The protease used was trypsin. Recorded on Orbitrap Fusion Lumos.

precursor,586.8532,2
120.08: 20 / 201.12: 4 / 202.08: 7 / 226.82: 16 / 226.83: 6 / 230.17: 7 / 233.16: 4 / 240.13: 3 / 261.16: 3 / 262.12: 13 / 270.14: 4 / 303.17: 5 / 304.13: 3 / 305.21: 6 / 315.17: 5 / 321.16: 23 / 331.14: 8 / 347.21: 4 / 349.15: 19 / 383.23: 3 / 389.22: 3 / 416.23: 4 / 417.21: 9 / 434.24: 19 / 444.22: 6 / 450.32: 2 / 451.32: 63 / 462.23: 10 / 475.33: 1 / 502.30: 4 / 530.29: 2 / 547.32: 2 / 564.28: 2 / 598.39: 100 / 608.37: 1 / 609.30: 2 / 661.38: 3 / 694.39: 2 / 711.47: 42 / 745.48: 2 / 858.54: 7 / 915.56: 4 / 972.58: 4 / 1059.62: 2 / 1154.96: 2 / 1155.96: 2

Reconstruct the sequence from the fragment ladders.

Precursor: m/z 586.8532; charge: 2+; neutral mass: 1171.692 Da.

y series, reading in from the C-terminus, initial value water plus a proton (19.018):
y1 451.32: +432.30 = K(+304.21)
y2 598.39: +147.07 = F
y3 711.47: +113.08 = L/I
y4 858.54: +147.07 = F
y5 915.56: +57.02 = G
y6 972.58: +57.02 = G
y7 1059.62: +87.04 = S
Remainder from the last y ion to MH+: 113.08 = L/I

Starting from a proton (1.007), the b series reads from the N-terminus:
b2 201.12: +200.11 = a gap that could be L/I + S, or T + V
b? 315.17: +114.05 = perhaps N, or G + G
b? 462.23: +147.06 = F
What is left from the last b ion to MH+ less water: 692.46 = a gap that this step does not resolve

LSGGFLFK[+304.2071], calculated mass 1171.693 Da, is the peptide that was matched. Note that the steps do not separate L from I.

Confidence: 99%
Peaks accounted for: {"120.08": "immonium F", "201.12": "b2", "202.08": "internal-SGG", "233.16": "internal-FL-CO", "240.13": "b3-H2O", "261.16": "internal-FL", "262.12": "internal-GGF", "305.21": "intact tag", "315.17": "b4", "349.15": "internal-SGGF", "434.24": "a5", "444.22": "b5-H2O", "451.32": "y1", "462.23": "b5", "598.39": "y2", "711.47": "y3", "858.54": "y4", "915.56": "y5", "972.58": "y6", "1059.62": "y7"}